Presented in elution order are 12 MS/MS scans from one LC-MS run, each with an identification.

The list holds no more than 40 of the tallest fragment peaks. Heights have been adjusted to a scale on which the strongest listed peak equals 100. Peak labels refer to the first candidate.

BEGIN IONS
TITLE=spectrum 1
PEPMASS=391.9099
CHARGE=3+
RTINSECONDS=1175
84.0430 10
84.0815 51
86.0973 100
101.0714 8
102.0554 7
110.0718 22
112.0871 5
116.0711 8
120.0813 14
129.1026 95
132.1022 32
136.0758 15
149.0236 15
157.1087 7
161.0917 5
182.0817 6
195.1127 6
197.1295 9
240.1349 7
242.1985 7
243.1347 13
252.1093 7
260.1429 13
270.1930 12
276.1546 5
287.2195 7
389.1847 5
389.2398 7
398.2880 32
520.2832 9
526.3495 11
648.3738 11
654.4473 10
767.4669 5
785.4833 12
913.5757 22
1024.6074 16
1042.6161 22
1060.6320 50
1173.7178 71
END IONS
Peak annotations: 132.1022 = y1+ +L, 389.2398 = y3+ +KE, 520.2832 = y4+ +M, 648.3738 = y5+ +K, 270.1930 = b2+ +RI, 398.2880 = b3+ +K, 526.3495 = b4+ +Q, 654.4473 = b5+ +K, 785.4833 = b6+ +M, 913.5757 = b7+ +K, 1042.6161 = b8+ +E, 243.1347 = y2-H2O+, 767.4669 = b6-H2O+, 1024.6074 = b8-H2O+, 242.1985 = a2+, 1173.7178 = parent+, 260.1429 = int. KM, 389.1847 = int. MKE, 84.0815 = immonium K-NH3, 86.0973 = immonium L/I, 101.0714 = immonium Q, 102.0554 = immonium E, 112.0871 = immonium R-NH3
Call: RIKQKMKEL
Posterior probability: 99%
Matched intensity: 62%
Taxon: Homo sapiens
Observed mass: 1172.708 Da
Residues the ladder does not order: R1-I2

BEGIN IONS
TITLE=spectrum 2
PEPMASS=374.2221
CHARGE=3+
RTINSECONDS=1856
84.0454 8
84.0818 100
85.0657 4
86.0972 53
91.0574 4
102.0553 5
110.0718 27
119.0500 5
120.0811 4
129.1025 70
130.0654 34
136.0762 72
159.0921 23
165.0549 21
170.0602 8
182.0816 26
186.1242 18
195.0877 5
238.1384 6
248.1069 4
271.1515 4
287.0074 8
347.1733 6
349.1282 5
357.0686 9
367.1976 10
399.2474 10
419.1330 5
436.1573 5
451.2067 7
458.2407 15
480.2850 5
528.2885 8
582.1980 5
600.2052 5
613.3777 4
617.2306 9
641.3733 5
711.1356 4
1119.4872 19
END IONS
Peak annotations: 182.0816 = y1+ +Y, 367.1976 = y3+ +GK, 480.2850 = y4+ +I, 271.1515 = b2+ +RN, 399.2474 = b3+ +K, 528.2885 = b4+ +E, 641.3733 = b5+ +L, 613.3777 = a5+, 84.0454 = immonium E-H2O, 84.0818 = immonium K-NH3, 86.0972 = immonium L/I, 102.0553 = immonium E, 136.0762 = immonium Y
Call: RNKELIGKY
Posterior probability: 99%
Matched intensity: 48%
Observed mass: 1119.644 Da
Residues the ladder does not order: R1-N2, G7-K8

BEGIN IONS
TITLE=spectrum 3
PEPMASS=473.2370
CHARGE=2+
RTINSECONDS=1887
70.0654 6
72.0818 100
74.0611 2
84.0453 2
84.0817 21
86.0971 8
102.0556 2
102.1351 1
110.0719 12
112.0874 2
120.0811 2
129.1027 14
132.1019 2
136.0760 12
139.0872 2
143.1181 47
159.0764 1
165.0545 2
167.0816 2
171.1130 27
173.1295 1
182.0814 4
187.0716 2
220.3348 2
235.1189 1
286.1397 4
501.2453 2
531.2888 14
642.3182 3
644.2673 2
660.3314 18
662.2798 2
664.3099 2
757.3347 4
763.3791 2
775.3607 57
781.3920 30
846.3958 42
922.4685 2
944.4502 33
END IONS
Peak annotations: 132.1019 = y1+ +L, 531.2888 = y4+ +NRE, 660.3314 = y5+ +E, 775.3607 = y6+ +D, 846.3958 = y7+ +A, 171.1130 = b2+ +VA, 286.1397 = b3+ +D, 642.3182 = y5-H2O+, 143.1181 = a2+, 159.0764 = int. AD-CO, 187.0716 = int. AD, 72.0818 = immonium V, 84.0453 = immonium E-H2O, 86.0971 = immonium L/I, 102.0556 = immonium E, 112.0874 = immonium R-NH3
Call: VADENREL
Posterior probability: 99%
Matched intensity: 67%
Taxon: Homo sapiens
Observed mass: 944.459 Da
Residues the ladder does not order: N5-E7

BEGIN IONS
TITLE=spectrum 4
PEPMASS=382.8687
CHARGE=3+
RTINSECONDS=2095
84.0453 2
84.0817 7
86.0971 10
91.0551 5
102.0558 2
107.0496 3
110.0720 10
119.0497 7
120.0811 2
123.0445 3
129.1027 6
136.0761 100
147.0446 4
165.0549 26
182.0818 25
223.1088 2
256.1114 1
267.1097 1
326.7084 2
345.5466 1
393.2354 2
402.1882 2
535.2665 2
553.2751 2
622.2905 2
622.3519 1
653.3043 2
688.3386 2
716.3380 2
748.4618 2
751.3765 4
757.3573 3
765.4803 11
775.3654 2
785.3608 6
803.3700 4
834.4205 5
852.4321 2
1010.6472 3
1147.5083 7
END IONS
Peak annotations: 182.0818 = y1+ +Y, 653.3043 = y5+, 393.2354 = b3+ +RVH, 622.3519 = b5+ +TQ, 751.3765 = b6+ +E, 852.4321 = b7+ +T, 120.0811 = b2-NH3++, 834.4205 = b7-H2O+, 84.0453 = immonium E-H2O, 86.0971 = immonium L/I, 102.0558 = immonium E, 110.0720 = immonium H, 136.0761 = immonium Y
Call: RVHTQETLY
Posterior probability: 99%
Matched intensity: 59%
Taxon: Homo sapiens
Observed mass: 1145.584 Da
Residues the ladder does not order: R1-H3

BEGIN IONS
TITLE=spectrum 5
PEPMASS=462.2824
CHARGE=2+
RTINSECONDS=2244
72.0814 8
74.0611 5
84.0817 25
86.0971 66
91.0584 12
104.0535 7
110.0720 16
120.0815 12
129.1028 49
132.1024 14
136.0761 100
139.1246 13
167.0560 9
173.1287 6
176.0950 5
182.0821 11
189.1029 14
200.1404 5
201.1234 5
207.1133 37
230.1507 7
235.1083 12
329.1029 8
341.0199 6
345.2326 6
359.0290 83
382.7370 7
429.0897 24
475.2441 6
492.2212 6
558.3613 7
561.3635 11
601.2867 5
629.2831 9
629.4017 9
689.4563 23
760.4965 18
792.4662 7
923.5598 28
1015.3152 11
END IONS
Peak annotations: 132.1024 = y1+ +L, 561.3635 = y5+, 689.4563 = y6+ +K, 345.2326 = y6++, 760.4965 = y7+ +A, 235.1083 = b2+ +YA, 792.4662 = b7+, 207.1133 = a2+, 923.5598 = parent+, 173.1287 = int. SL-CO, 200.1404 = int. AK, 201.1234 = int. SL, 230.1507 = int. KT, 74.0611 = immonium T, 84.0817 = immonium K-NH3, 86.0971 = immonium L/I, 136.0761 = immonium Y
Call: YAKTKSLL
Posterior probability: 99%
Matched intensity: 53%
Taxon: Homo sapiens
Observed mass: 922.550 Da
Residues the ladder does not order: T4-L7

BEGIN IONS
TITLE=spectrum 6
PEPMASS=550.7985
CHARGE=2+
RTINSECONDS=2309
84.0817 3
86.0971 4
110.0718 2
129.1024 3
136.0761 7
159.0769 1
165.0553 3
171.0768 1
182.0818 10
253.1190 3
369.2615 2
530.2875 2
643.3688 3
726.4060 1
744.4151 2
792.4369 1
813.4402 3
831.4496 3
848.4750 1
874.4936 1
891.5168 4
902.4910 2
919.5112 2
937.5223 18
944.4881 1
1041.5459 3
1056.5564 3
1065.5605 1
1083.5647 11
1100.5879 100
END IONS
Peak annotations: 182.0818 = y1+ +Y, 253.1190 = y2+ +A, 944.4881 = y8+, 848.4750 = b7+, 919.5112 = b8+ +A, 530.2875 = b4-NH3+, 643.3688 = b5-NH3+, 744.4151 = b6-NH3+, 831.4496 = b7-NH3+, 902.4910 = b8-NH3+, 891.5168 = a8+, 1100.5879 = parent+, 86.0971 = immonium L/I, 136.0761 = immonium Y
Call: RYRAITSAY
Posterior probability: 90%
Matched intensity: 71%
Observed mass: 1099.582 Da
Residues the ladder does not order: Y2-S7

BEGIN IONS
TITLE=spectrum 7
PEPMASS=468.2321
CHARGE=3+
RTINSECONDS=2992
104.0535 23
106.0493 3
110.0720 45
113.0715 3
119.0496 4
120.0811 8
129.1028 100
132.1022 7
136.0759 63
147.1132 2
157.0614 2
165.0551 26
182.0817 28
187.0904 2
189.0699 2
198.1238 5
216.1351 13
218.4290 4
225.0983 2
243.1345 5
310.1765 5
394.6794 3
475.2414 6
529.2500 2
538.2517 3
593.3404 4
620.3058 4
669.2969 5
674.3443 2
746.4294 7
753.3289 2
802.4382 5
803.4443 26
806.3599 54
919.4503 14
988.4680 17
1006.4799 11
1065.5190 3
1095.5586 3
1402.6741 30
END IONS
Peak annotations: 182.0817 = y1+ +Y, 310.1765 = y2+ +K, 225.0983 = b2+ +HS, 806.3599 = b6+, 919.4503 = b7+ +L, 1006.4799 = b8+ +S, 394.6794 = b6-H2O++, 988.4680 = b8-H2O+, 538.2517 = b9-H2O++, 1402.6741 = parent+, 198.1238 = int. SK-H2O, 216.1351 = int. SK, 110.0720 = immonium H, 120.0811 = immonium F, 136.0759 = immonium Y
Call: HSRFYDLSSKY
Posterior probability: 99%
Matched intensity: 55%
Taxon: Homo sapiens
Observed mass: 1401.674 Da
Residues the ladder does not order: H1-S2, R3-D6

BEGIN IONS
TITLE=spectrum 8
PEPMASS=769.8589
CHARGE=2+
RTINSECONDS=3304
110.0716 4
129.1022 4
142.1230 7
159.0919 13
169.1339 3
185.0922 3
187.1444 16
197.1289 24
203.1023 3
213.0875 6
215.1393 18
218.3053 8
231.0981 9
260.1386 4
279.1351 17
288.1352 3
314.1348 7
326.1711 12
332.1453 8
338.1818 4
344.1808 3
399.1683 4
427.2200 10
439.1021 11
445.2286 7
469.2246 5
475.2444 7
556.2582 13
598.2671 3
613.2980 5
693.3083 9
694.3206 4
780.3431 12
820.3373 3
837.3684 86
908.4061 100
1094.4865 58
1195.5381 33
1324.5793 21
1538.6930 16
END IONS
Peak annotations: 338.1818 = y2+ +RY, 469.2246 = y3+ +M, 556.2582 = y4+ +S, 693.3083 = y5+ +H, 780.3431 = y6+ +S, 837.3684 = y7+ +G, 908.4061 = y8+ +A, 1094.4865 = y9+ +W, 1195.5381 = y10+ +T, 598.2671 = y10++, 1324.5793 = y11+ +E, 215.1393 = b2+ +LT, 344.1808 = b3+ +E, 445.2286 = b4+ +T, 820.3373 = y7-NH3+, 197.1289 = b2-H2O+, 326.1711 = b3-H2O+, 427.2200 = b4-H2O+, 613.2980 = b5-H2O+, 187.1444 = a2+, 203.1023 = int. TE-CO, 213.0875 = int. TE-H2O, 231.0981 = int. TE, 260.1386 = int. TW-CO, 288.1352 = int. TW, 314.1348 = int. TET-H2O, 332.1453 = int. TET, 110.0716 = immonium H, 159.0919 = immonium W
Call: LTETWAGSHSMRY
Posterior probability: 99%
Matched intensity: 86%
Observed mass: 1537.703 Da
Residues the ladder does not order: L1-T2, R12-Y13

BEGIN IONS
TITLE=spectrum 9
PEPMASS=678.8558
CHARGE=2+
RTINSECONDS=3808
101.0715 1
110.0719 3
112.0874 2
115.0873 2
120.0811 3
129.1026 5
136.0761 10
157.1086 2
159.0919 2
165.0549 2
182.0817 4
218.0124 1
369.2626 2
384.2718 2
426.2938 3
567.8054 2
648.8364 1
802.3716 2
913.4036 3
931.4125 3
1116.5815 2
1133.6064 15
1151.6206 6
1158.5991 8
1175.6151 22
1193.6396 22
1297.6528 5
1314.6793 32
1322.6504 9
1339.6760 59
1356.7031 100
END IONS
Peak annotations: 182.0817 = y1+ +Y, 802.3716 = y5+, 931.4125 = y6+ +E, 426.2938 = b3+ +RLR, 913.4036 = y6-H2O+, 1158.5991 = b8-NH3+, 1356.7031 = parent+, 112.0874 = immonium R-NH3, 120.0811 = immonium F, 136.0761 = immonium Y, 159.0919 = immonium W
Call: RLREFWMRY
Posterior probability: 90%
Matched intensity: 42%
Taxon: Homo sapiens
Observed mass: 1355.697 Da
Residues the ladder does not order: R1-R3, F5-R8

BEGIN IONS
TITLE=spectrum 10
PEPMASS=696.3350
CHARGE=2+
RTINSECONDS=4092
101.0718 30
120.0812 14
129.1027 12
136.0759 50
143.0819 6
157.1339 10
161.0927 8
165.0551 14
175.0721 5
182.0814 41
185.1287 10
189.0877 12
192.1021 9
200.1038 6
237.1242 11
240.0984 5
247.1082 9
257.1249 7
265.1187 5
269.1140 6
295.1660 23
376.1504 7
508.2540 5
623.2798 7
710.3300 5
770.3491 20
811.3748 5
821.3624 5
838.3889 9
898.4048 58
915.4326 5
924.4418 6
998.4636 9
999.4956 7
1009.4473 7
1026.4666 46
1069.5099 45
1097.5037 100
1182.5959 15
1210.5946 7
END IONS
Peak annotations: 182.0814 = y1+ +Y, 295.1660 = y2+ +L, 189.0877 = b2+ +ST, 508.2540 = b4+ +YR, 623.2798 = b5+ +D, 770.3491 = b6+ +F, 898.4048 = b7+ +Q, 1026.4666 = b8+ +Q, 1097.5037 = b9+ +A, 1210.5946 = b10+ +L, 1009.4473 = b8-NH3+, 161.0927 = a2+, 1069.5099 = a9+, 1182.5959 = a10+, 157.1339 = int. AL-CO, 185.1287 = int. AL, 200.1038 = int. QA, 237.1242 = int. TY-CO, 247.1082 = int. TY-H2O, 257.1249 = int. QQ, 265.1187 = int. TY, 101.0718 = immonium Q, 120.0812 = immonium F, 136.0759 = immonium Y
Call: STYRDFQQALY
Posterior probability: 99%
Matched intensity: 83%
Taxon: Homo sapiens
Observed mass: 1390.655 Da
Residues the ladder does not order: S1-T2, Y3-R4

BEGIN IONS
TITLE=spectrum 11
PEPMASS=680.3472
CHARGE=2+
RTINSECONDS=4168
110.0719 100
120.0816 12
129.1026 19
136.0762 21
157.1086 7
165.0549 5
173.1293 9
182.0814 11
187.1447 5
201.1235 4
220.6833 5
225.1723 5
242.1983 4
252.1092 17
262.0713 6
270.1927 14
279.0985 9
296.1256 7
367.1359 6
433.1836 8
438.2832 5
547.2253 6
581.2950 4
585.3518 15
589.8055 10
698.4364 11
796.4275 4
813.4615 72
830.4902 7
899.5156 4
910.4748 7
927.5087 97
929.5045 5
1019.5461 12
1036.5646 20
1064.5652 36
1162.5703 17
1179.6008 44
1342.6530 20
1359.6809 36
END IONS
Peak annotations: 182.0814 = y1+ +Y, 296.1256 = y2+ +N, 433.1836 = y3+ +H, 547.2253 = y4+ +N, 270.1927 = b2+ +RL, 438.2832 = b4+ +PA, 585.3518 = b5+ +F, 698.4364 = b6+ +L, 813.4615 = b7+ +D, 927.5087 = b8+ +N, 1064.5652 = b9+ +H, 589.8055 = b10++ +N, 279.0985 = y2-NH3+, 910.4748 = b8-NH3+, 581.2950 = b10-NH3++, 242.1983 = a2+, 899.5156 = a8+, 1036.5646 = a9+, 1359.6809 = parent+, 252.1092 = int. NH, 367.1359 = int. DNH, 110.0719 = immonium H, 120.0816 = immonium F, 136.0762 = immonium Y
Call: RLPAFLDNHNY
Posterior probability: 99%
Matched intensity: 75%
Taxon: Homo sapiens
Observed mass: 1358.680 Da
Residues the ladder does not order: R1-L2, P3-A4

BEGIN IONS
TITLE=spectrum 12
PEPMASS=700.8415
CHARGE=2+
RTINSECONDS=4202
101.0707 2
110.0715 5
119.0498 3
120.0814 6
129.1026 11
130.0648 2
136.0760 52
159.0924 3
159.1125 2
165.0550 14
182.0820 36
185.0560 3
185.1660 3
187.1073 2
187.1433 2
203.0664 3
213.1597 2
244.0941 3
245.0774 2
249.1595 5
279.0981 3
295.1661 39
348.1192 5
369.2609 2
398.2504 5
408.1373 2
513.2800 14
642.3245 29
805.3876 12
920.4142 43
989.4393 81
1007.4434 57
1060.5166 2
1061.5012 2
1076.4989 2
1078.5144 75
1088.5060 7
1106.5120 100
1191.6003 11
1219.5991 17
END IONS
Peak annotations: 182.0820 = y1+ +Y, 295.1661 = y2+ +L, 398.2504 = b3+ +RLQ, 513.2800 = b4+ +D, 642.3245 = b5+ +E, 805.3876 = b6+ +Y, 920.4142 = b7+ +D, 1007.4434 = b8+ +S, 1106.5120 = b9+ +V, 1219.5991 = b10+ +L, 989.4393 = b8-H2O+, 1088.5060 = b9-H2O+, 1078.5144 = a9+, 1191.6003 = a10+, 159.1125 = int. SV-CO, 185.0560 = int. DS-H2O, 185.1660 = int. VL-CO, 187.1073 = int. SV, 203.0664 = int. DS, 213.1597 = int. VL, 244.0941 = int. QD, 245.0774 = int. DE, 279.0981 = int. YD, 101.0707 = immonium Q, 136.0760 = immonium Y
Call: RLQDEYDSVLY
Posterior probability: 99%
Matched intensity: 90%
Taxon: Homo sapiens
Observed mass: 1399.668 Da
Residues the ladder does not order: R1-Q3

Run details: Sample origin: Homo sapiens. No protease digestion was performed before the peptides were measured. Run on orbitrap.